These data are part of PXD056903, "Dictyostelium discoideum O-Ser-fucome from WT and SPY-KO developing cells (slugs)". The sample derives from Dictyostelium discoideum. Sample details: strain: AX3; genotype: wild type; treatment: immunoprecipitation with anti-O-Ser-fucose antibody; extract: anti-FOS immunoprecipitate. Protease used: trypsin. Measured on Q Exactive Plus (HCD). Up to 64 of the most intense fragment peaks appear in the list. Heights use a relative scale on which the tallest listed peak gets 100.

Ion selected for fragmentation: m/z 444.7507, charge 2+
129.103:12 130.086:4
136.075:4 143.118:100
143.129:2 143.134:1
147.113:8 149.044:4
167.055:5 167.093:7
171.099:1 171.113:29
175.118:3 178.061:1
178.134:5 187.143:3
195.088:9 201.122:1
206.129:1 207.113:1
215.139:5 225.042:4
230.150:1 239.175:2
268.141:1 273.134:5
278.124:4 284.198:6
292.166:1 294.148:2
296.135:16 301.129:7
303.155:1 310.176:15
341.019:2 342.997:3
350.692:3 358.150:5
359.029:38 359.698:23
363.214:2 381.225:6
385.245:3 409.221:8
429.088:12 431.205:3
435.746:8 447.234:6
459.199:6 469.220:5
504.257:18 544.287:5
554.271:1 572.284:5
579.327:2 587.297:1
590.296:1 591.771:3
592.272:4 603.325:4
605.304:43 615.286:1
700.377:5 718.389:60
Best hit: GILTGHYK [near certain, 99%]
Share of listed intensity explained: 77%
Bonds covered: 6 of 7
Protein: Uncharacterized protein (DDB_G0267828, Q55G46)
Measured neutral mass: 887.487 Da
Order not shown by the fragments: G1-I2
Peak labels: 147.113 [y1], 310.176 [y2], 447.234 [y3], 504.257 [y4], 605.304 [y5], 303.155 [y5 2+], 718.389 [y6], 359.698 [y6 2+], 171.113 [b2], 284.198 [b3], 385.245 [b4], 579.327 [b6], 129.103 [y1-H2O], 130.086 [y1-NH3], 292.166 [y2-H2O], 587.297 [y5-H2O], 294.148 [y5-H2O 2+], 700.377 [y6-H2O], 350.692 [y6-H2O 2+], 143.118 [a2], 435.746 [precursor-H2O 2+], 167.093 [GH-CO internal], 187.143 [LT-CO internal], 195.088 [GH internal], 215.139 [LT internal], 273.134 [HY-CO internal], 278.124 [TGH-H2O internal], 296.135 [TGH internal], 301.129 [HY internal], 358.150 [GHY internal], 409.221 [LTGH internal], 459.199 [TGHY internal], 136.075 [imm(Y)]